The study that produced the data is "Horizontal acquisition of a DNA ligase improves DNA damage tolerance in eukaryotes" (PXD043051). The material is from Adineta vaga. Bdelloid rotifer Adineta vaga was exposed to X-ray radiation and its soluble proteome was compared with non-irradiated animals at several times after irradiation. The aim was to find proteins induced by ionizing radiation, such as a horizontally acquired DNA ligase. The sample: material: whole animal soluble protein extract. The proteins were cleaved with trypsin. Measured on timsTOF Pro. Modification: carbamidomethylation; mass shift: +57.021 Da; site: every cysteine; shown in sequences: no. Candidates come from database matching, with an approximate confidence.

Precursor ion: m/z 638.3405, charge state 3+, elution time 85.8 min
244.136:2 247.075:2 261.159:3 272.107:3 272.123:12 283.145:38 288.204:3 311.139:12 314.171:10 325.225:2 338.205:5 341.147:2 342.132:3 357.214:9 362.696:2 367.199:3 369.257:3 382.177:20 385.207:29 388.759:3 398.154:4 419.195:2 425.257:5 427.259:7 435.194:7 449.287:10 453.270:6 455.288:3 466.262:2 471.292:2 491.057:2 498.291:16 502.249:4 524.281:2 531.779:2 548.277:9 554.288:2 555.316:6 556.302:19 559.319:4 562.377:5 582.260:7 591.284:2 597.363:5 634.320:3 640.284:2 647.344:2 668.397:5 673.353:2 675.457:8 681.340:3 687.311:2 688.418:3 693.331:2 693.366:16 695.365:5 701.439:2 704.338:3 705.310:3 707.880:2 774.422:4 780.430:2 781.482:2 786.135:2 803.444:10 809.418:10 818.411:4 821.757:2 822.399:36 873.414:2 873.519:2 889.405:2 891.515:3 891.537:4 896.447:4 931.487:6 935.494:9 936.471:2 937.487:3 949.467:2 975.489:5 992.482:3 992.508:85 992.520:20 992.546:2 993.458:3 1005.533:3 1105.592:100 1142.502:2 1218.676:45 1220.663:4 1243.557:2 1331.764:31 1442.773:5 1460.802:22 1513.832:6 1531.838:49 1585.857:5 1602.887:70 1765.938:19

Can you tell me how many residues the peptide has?
It contains 16 residues.

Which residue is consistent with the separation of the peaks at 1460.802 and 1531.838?
The peaks are 71.036 apart, matching alanine (A) with residue mass 71.037.

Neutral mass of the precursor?
Result 1912.000 Da; calc: (m/z − 1.00728) × 3.

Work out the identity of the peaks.
y2 +LR (288.204) | y3 +H (425.257) | y4 +M (556.302) | y5 +H (693.366) | y6 +E (822.399) | y7 +L (935.494) | y8 +G (992.508) | y9 +L (1105.592) | y10 +I (1218.676) | y11 +I (1331.764) | y12 +E (1460.802) | y13 +A (1531.838) | y14 +A (1602.887) | y15 +Y (1765.938) | b2 +FY (311.139) | b3 +A (382.177) | b5 +AE (582.260) | b11 (1220.663) | y8-NH3 (975.489) | y12-H2O (1442.773) | y13-H2O (1513.832) | y14-NH3 (1585.857) | a2 (283.145) | int AAE (272.123) | int AEI (314.171) | int AAEI (385.207)

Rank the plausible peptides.
FYAAEIILGLEHMHLR
How sure: near certain
Other candidates: n/a